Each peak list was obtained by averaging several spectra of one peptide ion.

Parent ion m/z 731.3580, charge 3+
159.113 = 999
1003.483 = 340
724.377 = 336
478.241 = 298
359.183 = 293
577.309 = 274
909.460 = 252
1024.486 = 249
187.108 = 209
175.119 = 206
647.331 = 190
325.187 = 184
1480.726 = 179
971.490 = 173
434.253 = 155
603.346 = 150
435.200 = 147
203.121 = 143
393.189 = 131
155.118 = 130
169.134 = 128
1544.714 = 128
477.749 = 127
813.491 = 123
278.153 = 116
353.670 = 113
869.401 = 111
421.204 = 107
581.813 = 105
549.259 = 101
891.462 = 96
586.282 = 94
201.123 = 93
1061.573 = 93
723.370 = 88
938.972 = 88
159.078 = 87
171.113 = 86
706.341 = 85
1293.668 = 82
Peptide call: SVPVQHPM[+15.9949]YIDGQFVTW[+15.9949]R [0.80]
Identified fragments:
159.113 = 999 a2
1003.483 = 340 y16 2+
724.377 = 336 y5
478.241 = 298 y3
359.183 = 293 y2-H2O
577.309 = 274 y4
909.460 = 252 y7
1024.486 = 249 y8
187.108 = 209 b2
175.119 = 206 y1
647.331 = 190 ?
325.187 = 184 int PVQ
1480.726 = 179 y12-CH4SO
971.490 = 173 y16-CH4SO 2+
434.253 = 155 ?
603.346 = 150 ?
435.200 = 147 ?
203.121 = 143 ?
393.189 = 131 ?
155.118 = 130 ?
169.134 = 128 ?
1544.714 = 128 y12
477.749 = 127 ?
813.491 = 123 ?
278.153 = 116 ?
353.670 = 113 ?
869.401 = 111 ?
421.204 = 107 ?
581.813 = 105 ?
549.259 = 101 ?
891.462 = 96 ?
586.282 = 94 ?
201.123 = 93 int VT
1061.573 = 93 ?
723.370 = 88 ?
938.972 = 88 ?
159.078 = 87 ?
171.113 = 86 ?
706.341 = 85 int PVQHPM[+15.9949]
1293.668 = 82 ?

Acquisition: Biological source: Escherichia coli. Peptide fragmentation: HCD.